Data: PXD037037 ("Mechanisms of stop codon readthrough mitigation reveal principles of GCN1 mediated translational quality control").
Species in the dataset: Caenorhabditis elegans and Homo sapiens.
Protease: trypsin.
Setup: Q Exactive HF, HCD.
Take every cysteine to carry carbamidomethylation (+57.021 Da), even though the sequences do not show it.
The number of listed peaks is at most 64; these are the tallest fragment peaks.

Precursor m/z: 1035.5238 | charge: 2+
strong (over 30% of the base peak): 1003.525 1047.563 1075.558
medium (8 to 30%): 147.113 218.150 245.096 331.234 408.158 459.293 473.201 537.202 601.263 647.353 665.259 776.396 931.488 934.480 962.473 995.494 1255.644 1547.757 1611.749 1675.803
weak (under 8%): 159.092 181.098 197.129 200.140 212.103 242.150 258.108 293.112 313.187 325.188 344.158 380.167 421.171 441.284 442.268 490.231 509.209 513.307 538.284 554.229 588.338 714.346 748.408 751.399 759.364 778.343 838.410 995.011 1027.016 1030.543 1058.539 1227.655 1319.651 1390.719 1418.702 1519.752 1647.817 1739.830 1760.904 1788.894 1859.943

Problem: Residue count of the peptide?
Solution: Peptide length = 16 residues.

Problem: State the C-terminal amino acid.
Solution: Lysine (K).

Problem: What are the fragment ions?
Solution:
147.11	y1
218.15	y2
331.23	y3
459.29	y4
588.34	y5
751.40	y6
995.49	y8
647.35	b5
776.40	b6
962.47	b7
1075.56	b8
538.28	b8^2
1319.65	b10
1611.75	b12
200.14	y2-18
441.28	y4-18
442.27	y4-17
931.49	y8-64
759.36	b6-17
1058.54	b8-17
1255.64	b10-64
1547.76	b12-64
1675.80	b13-64
1788.89	b14-64
1859.94	b15-64
934.48	a7
1047.56	a8
1003.53	parent-64^2
1027.02	parent-17^2
242.15	internal-QL
245.10	internal-PM(ox)
258.11	internal-EQ
293.11	internal-YE
313.19	internal-QLA
408.16	internal-PM(ox)Y
421.17	internal-YEQ
537.20	internal-PM(ox)YE
665.26	internal-PM(ox)YEQ
778.34	internal-PM(ox)YEQL
159.09	imm W

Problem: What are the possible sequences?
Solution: RLTFEEWLPM(ox)YEQLAK
Match confidence: 99%